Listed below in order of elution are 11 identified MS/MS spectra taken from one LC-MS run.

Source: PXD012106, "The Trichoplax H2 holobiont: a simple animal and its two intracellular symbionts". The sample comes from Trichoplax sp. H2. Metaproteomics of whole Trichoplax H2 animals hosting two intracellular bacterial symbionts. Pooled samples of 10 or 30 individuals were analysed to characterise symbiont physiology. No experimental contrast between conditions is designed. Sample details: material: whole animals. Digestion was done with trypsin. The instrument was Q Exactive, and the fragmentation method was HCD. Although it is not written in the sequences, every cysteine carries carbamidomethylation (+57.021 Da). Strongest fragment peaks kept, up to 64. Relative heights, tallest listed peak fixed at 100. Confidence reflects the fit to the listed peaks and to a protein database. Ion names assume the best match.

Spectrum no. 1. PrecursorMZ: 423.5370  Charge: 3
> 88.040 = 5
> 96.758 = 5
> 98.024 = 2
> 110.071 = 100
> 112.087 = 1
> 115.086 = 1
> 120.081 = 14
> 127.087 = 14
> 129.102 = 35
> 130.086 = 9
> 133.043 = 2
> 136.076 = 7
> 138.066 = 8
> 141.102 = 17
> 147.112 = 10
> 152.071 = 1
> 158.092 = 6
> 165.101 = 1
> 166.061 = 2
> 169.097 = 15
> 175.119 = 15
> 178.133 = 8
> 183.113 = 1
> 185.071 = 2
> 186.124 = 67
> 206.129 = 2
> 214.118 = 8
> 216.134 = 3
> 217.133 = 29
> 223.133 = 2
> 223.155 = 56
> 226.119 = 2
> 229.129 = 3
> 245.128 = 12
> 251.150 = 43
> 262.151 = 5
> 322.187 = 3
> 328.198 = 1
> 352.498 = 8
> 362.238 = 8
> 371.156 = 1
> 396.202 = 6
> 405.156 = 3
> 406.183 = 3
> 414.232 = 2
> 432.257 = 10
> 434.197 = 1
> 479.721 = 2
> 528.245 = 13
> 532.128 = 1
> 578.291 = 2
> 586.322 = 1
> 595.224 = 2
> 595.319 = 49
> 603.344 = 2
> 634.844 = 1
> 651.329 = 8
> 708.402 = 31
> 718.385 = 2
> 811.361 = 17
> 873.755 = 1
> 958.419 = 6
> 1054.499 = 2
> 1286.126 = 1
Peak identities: y1 +K 147.112, y3 +SK 362.238, y6 +SSD 651.329, y7 +C 811.361, y7++ 406.183, y8 +F 958.419, y8++ 479.721, y9++ +P 528.245, y9+++ 352.498, b2 +NV 214.118, y1-H2O 129.102, y1-NH3 130.086, a2 186.124, int. PFC 405.156, immonium D 88.040, immonium F 120.081, immonium C(cam) 133.043
Plausible peptides:
* NVPFCSSDSKK	almost certain, 99%
Calculated mass: 1267.5867 Da
Explained intensity: 31%

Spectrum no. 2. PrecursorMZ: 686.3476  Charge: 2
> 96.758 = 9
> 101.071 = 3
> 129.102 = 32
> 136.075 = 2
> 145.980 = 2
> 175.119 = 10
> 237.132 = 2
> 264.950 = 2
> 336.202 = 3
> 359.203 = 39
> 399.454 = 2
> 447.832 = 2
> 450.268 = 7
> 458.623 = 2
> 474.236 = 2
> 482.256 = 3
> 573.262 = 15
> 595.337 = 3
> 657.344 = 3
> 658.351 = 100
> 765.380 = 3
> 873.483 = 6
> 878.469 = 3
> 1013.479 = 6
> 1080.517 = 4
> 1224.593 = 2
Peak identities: y1 +R 175.119, y3 +PS 359.203, y4 +D 474.236, y6 +YK 765.380, y7 +I 878.469, y9 +SD 1080.517, b8 1013.479, immonium Y 136.075
Plausible peptides:
* KYSDIYKDPSR	almost certain, 99%
Calculated mass: 1370.6830 Da
Explained intensity: 26%

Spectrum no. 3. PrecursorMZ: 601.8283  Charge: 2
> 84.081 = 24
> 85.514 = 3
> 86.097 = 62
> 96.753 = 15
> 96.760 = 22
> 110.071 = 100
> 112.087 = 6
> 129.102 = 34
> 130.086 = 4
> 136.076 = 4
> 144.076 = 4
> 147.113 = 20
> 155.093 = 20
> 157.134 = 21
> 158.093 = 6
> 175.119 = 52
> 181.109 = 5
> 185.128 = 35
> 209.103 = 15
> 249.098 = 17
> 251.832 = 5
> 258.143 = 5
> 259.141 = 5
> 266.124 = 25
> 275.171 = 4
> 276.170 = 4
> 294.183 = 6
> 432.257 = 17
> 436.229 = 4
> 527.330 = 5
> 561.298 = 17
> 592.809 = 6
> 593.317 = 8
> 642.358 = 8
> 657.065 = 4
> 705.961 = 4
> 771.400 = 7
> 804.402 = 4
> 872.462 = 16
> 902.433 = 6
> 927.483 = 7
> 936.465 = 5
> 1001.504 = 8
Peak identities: y1 +R 175.119, y2 +T 276.170, y4 +GV 432.257, y5 +E 561.298, b2 +IA 185.128, b5 +VSR 527.330, b6 +D 642.358, b7 +E 771.400, b9 +GV 927.483, y1-NH3 158.093, y2-NH3 259.141, y8-NH3 902.433, y9-NH3 1001.504, a2 157.134, parent-NH3++ 593.317, int. AVS 258.143, immonium L/I 86.097, immonium R-NH3 112.087
Plausible peptides:
* IAVSRDEGVTR	almost certain, 99%
Calculated mass: 1201.6415 Da
Explained intensity: 43%
From protein: Translocon-associated protein subunit gamma (TRIADDRAFT_57750, B3S0B2)

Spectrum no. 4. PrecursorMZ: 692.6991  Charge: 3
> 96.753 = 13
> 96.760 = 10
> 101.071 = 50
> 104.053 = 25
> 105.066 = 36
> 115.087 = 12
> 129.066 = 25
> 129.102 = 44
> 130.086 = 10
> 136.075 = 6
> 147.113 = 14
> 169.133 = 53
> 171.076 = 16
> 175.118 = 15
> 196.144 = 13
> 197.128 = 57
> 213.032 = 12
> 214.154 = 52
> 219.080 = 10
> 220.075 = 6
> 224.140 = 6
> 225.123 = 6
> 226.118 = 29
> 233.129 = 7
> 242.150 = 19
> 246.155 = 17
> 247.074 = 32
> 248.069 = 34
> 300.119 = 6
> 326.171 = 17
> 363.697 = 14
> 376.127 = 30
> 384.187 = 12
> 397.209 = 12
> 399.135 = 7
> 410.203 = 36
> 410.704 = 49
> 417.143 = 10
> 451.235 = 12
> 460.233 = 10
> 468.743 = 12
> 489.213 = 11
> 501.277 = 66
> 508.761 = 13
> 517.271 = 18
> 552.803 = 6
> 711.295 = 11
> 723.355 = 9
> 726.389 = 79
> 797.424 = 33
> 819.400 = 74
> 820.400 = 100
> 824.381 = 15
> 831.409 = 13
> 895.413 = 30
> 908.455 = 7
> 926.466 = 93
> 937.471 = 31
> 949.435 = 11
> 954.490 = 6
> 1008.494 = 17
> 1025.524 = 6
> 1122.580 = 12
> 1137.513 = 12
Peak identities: y1 +R 175.118, y5 501.277, y7 +PQ 726.389, y7++ 363.697, y8 +A 797.424, y9 +E 926.466, y10 +V 1025.524, y11 +P 1122.580, b2 +QI 242.150, b9 954.490, y9-H2O 908.455, y10-NH3 1008.494, b2-H2O 224.140, b2-NH3 225.123, b6-NH3++ 326.171, b9-NH3 937.471, b9-H2O++ 468.743, b10-H2O++ 517.271, a1 101.071, a2 214.154, int. PATN 384.187, int. PVEA 397.209
Plausible peptides:
* QINSKPATNPVEAPQPATGR	highly likely, 90%
Calculated mass: 2075.0760 Da
Explained intensity: 38%
From protein: Uncharacterized protein (TRIADDRAFT_61913, B3SCB6)

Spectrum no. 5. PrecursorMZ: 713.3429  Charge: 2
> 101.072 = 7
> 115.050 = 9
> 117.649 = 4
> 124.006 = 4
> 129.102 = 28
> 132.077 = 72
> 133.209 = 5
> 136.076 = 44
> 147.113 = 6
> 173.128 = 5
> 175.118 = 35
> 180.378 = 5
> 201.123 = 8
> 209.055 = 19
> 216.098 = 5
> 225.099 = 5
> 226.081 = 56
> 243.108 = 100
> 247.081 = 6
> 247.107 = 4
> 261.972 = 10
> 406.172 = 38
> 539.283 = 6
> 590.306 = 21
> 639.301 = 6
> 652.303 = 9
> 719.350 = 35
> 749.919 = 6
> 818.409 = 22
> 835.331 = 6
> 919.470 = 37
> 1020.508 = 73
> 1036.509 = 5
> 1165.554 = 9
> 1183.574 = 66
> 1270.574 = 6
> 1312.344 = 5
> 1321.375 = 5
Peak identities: y1 +R 175.118, y5 590.306, y6 +E 719.350, y7 +V 818.409, y8 +T 919.470, y9 +T 1020.508, y10 +Y 1183.574, b2 +NQ 243.108, b3 +Y 406.172, y10-H2O 1165.554, b2-H2O 225.099, b2-NH3 226.081, int. TV-CO 173.128, int. TV 201.123, immonium Q 101.072, immonium Y 136.076
Plausible peptides:
* NQYTTVEVNMAR	almost certain, 99%
Calculated mass: 1424.6718 Da
Explained intensity: 71%
From protein: Prefoldin subunit 3 (TRIADDRAFT_25500, B3RXM5)

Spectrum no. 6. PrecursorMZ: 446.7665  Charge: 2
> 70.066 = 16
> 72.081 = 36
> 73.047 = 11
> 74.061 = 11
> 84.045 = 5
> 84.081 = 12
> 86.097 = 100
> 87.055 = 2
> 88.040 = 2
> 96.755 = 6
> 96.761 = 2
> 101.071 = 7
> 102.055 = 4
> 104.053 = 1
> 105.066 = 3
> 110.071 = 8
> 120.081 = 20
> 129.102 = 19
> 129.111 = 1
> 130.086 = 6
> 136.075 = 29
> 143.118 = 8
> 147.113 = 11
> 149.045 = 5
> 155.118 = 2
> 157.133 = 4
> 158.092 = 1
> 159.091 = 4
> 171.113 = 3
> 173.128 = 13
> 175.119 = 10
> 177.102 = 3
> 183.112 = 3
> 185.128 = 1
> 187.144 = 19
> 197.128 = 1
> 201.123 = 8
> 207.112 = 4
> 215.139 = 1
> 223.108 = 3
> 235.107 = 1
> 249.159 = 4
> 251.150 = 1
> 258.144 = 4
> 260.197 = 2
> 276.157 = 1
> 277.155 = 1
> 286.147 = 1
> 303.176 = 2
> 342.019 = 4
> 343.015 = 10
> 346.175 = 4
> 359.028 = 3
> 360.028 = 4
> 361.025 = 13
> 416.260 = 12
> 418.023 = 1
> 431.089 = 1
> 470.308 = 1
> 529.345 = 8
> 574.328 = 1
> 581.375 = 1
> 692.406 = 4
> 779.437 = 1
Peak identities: y1 +R 175.119, y2 +Q 303.176, y3 +L 416.260, y4 +L 529.345, y5 +Y 692.406, y6 +S 779.437, b2 +LS 201.123, y1-NH3 158.092, y2-NH3 286.147, b2-H2O 183.112, b3-H2O 346.175, a2 173.128, immonium Q-NH3 84.045, immonium L/I 86.097, immonium Q 101.071, immonium Y 136.075
Plausible peptides:
* LSYLLQR	almost certain, 99%
Calculated mass: 891.5178 Da
Explained intensity: 42%
From protein: Alpha-actinin (TRIADDRAFT_37811, B3S0V2)

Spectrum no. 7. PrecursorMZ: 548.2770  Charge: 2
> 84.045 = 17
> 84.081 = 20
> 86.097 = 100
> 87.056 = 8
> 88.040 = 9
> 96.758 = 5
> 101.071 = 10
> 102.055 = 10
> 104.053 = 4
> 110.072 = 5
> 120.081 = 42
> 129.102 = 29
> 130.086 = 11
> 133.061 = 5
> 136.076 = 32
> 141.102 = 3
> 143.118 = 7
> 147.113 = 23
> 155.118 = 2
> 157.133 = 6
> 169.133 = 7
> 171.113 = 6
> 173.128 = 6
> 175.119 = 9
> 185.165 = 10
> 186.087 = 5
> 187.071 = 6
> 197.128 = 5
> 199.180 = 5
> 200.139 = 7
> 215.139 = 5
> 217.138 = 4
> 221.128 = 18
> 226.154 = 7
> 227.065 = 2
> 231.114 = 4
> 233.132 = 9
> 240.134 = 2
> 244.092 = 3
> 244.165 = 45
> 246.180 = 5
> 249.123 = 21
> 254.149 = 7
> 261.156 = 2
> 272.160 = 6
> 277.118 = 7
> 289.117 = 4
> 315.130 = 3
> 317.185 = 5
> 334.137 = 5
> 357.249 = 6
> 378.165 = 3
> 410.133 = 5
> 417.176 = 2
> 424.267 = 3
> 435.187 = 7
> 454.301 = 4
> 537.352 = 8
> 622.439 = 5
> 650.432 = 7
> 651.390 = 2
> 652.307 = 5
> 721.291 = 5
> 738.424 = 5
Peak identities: y1 +K 147.113, y2 +P 244.165, y3 +L 357.249, y5 +FF 651.390, y6 +S 738.424, b2 +QD 244.092, y1-H2O 129.102, y1-NH3 130.086, y2-H2O 226.154, b2-NH3 227.065, b6-H2O 721.291, a1 101.071, immonium Q-NH3 84.045, immonium K-NH3 84.081, immonium L/I 86.097, immonium N 87.056, immonium D 88.040, immonium F 120.081
Plausible peptides:
* QDNSFFLPK	almost certain, 99%
Calculated mass: 1094.5397 Da
Explained intensity: 53%
From protein: Insulin-degrading enzyme (TRIADDRAFT_28404, B3S2Y5)

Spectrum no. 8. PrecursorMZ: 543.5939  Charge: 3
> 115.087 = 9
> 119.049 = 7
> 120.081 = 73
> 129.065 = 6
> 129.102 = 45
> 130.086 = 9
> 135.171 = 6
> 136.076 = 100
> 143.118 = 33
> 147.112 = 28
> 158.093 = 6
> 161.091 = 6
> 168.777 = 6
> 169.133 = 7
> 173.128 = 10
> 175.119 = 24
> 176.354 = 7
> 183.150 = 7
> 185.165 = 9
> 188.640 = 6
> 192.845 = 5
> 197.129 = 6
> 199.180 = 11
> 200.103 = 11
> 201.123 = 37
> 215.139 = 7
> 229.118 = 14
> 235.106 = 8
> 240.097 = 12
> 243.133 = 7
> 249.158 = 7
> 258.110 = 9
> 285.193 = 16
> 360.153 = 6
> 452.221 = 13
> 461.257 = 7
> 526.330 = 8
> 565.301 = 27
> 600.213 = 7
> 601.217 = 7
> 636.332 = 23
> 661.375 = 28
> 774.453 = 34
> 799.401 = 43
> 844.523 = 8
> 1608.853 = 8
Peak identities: y1 +K 147.112, y4 +SSM 452.221, y5 +L 565.301, y6 +A 636.332, y7 +Y 799.401, b2 +EQ 258.110, y1-H2O 129.102, y1-NH3 130.086, b2-H2O 240.097, b5-H2O 600.213, immonium Y 136.076
Plausible peptides:
* EQMNDVLYALSSMK	highly likely, 90%
Calculated mass: 1627.7586 Da
Explained intensity: 41%
From protein: H(+)-transporting two-sector ATPase (TRIADDRAFT_50246, B3RW75)

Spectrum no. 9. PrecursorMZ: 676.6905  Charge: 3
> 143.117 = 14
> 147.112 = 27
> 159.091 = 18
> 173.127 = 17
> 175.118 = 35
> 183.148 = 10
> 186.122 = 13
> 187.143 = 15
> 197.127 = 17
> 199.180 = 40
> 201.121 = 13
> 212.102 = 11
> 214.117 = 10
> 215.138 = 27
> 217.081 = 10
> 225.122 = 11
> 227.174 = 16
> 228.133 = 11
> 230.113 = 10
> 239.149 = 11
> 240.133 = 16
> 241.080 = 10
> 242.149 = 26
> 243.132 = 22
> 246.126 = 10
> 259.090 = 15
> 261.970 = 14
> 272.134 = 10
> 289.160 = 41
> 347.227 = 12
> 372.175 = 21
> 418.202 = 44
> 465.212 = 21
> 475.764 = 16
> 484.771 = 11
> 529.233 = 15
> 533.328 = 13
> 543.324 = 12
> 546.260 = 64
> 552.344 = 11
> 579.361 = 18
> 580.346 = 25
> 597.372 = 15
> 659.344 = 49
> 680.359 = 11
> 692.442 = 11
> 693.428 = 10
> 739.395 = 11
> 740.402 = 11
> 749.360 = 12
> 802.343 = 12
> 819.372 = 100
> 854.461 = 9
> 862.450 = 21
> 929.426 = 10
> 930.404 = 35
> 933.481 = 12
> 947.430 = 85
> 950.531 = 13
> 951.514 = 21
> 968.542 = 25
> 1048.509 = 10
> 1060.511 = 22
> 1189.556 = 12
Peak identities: y1 +R 175.118, y2 +N 289.160, y3 +E 418.202, y4 +Q 546.260, y5 +L 659.344, y6 +C 819.372, y7 +Q 947.430, y8 +I 1060.511, y9 +E 1189.556, b6 597.372, b9 +LEE 968.542, b9++ 484.771, y2-NH3 272.134, y4-NH3 529.233, y6-NH3 802.343, y7-H2O 929.426, y7-NH3 930.404, y7-H2O++ 465.212, b2-H2O 239.149, b2-NH3 240.133, b6-H2O 579.361, b6-NH3 580.346, b7-H2O 692.442, b7-NH3 693.428, b9-H2O 950.531, b9-NH3 951.514, b9-H2O++ 475.764, int. IL-CO 199.180, int. LE-CO 215.138, int. LE-H2O 225.122, int. IL 227.174, int. VAG 228.133, int. EE-H2O 241.080, int. IQ 242.149, int. LE 243.132, int. EE 259.090, int. LEE 372.175
Plausible peptides:
* QKVAGILEEIQCLQENR	almost certain, 99%
Calculated mass: 2027.0470 Da
Explained intensity: 73%
From protein: Dolichyl-diphosphooligosaccharide--protein glycosyltransferase subunit 1 (TRIADDRAFT_56383, B3RXZ4)

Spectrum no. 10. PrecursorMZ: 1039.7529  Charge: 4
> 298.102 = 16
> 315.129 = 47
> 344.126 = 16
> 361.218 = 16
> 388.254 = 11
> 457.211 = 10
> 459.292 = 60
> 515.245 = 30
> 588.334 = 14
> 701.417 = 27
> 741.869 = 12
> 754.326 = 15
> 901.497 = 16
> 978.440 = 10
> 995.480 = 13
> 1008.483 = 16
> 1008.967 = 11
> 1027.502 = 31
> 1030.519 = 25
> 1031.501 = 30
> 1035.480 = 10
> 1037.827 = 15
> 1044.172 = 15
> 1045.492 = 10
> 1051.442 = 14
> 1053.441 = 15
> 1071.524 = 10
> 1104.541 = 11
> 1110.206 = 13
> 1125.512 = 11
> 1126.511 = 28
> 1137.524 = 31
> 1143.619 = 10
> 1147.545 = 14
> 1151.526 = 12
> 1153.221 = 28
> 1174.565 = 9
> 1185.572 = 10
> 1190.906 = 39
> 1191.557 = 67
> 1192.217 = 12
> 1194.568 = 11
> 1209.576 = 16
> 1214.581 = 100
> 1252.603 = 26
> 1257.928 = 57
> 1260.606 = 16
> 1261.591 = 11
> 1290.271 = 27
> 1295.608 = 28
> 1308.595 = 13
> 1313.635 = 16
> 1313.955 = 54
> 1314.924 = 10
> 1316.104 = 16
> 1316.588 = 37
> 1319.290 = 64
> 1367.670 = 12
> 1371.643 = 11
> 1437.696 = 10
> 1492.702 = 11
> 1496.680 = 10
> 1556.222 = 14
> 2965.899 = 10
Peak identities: y3 +QLK 388.254, y4 +A 459.292, y5 +E 588.334, y6 +L 701.417, y8 +AE 901.497, y10 +LE 1143.619, y13++ +SHD 741.869, y17++ 1008.483, y19++ +EE 1137.524, y22++ +DEL 1316.104, y28+++ 1110.206, y30+++ +NQ 1190.906, y31+++ +A 1214.581, y33+++ +NE 1295.608, y34+++ +A 1319.290, b5 515.245, y23-NH3++ 1371.643, y26-NH3++ 1556.222, int. ANE 315.129
Plausible peptides:
* SIANEANQTVQQLKDELEEFQEESHDLEAELEAQLK	highly likely, 90%
Calculated mass: 4154.9768 Da
Explained intensity: 40%
From protein: NUDE domain-containing protein (TRIADDRAFT_53022, B3RN32)

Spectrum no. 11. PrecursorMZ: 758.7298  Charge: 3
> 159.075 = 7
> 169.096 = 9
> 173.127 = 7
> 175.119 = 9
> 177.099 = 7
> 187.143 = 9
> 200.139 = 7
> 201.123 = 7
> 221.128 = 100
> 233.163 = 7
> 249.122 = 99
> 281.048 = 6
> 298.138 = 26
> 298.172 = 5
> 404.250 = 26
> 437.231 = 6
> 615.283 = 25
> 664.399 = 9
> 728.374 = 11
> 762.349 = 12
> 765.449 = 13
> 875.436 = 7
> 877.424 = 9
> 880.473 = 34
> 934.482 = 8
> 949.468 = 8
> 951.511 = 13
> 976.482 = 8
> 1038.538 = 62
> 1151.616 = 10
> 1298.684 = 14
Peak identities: y4 404.250, y6 +FL 664.399, y7 +T 765.449, y8 +D 880.473, y9 +A 951.511, y10 +S 1038.538, y11 +L 1151.616, y12 +F 1298.684, b2 +TF 249.122, b8 877.424, b9 +V 976.482, y9-NH3 934.482, b7-H2O 728.374, a2 221.128, int. SA 159.075, int. PA 169.096, int. LS-CO 173.127, int. LS 201.123, int. PAE 298.138
Plausible peptides:
* TFLPAESMVFLSADTFLGSIK	almost certain, 99%
Calculated mass: 2273.1654 Da
Explained intensity: 81%
From protein: Stereocilin LRR domain-containing protein (TRIADDRAFT_63672, B3RPN8)